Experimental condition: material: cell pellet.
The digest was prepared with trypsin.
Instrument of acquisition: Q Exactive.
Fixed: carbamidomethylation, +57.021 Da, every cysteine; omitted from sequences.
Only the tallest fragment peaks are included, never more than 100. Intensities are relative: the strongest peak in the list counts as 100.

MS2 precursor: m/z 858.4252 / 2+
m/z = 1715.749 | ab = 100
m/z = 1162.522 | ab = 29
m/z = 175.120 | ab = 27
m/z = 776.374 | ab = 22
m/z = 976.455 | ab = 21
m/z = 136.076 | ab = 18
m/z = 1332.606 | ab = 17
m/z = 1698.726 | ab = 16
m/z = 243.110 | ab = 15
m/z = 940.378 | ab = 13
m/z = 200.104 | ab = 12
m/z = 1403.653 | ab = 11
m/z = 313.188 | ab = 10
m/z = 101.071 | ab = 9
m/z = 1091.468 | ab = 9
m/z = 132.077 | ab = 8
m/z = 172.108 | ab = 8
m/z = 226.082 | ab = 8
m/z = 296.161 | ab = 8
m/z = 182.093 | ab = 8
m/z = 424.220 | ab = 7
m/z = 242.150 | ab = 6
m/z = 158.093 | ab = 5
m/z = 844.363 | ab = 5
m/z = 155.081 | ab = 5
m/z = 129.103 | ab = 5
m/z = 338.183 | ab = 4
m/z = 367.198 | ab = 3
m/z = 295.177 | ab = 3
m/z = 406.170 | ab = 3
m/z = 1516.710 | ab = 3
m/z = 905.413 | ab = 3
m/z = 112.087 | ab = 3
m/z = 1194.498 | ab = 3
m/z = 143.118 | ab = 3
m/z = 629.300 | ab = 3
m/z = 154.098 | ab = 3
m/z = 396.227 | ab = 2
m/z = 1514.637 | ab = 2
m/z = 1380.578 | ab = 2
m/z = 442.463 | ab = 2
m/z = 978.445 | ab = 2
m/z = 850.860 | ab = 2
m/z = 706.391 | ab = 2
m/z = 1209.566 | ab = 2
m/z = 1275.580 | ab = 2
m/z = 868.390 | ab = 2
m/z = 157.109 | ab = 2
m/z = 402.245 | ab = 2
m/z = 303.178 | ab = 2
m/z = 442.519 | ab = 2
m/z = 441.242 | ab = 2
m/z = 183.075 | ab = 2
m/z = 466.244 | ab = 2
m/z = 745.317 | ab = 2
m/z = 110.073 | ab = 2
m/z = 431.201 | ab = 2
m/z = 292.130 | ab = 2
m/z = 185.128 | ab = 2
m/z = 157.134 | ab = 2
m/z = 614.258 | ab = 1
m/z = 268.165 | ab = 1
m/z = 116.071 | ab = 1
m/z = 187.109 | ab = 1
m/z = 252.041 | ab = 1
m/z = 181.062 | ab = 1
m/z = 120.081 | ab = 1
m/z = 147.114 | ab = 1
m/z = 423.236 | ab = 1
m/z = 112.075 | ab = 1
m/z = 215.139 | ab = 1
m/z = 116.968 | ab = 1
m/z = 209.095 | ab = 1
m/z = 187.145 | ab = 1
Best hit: QALAGIADAEMNEVQR (very high, 99%)
Modifications: none
Elemental formula: C70H118N22O26S
Monoisotopic mass: 1714.8308 Da
Matched intensity: 48%
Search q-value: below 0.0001
Precursor neutral mass: 1714.836 Da
Interpreted peaks: 175.12 is y1; 303.18 is y2; 402.25 is y3; 776.37 is y6; 905.41 is y7; 976.46 is y8; 1091.47 is y9; 1162.52 is y10; 1275.58 is y11; 1332.61 is y12; 1403.65 is y13; 200.10 is b2; 313.19 is b3; 441.24 is b5; 157.11 is y1-H2O; 158.09 is y1-NH3; 629.30 is y11-H2O^2; 182.09 is b2-H2O; 183.08 is b2-NH3; 295.18 is b3-H2O; 296.16 is b3-NH3; 367.20 is b4-NH3; 423.24 is b5-H2O; 424.22 is b5-NH3; 101.07 is a1; 172.11 is a2; 157.13 is internal-AL-CO; 185.13 is internal-AL; 242.15 is internal-LAG; 112.09 is Imm-R-NH3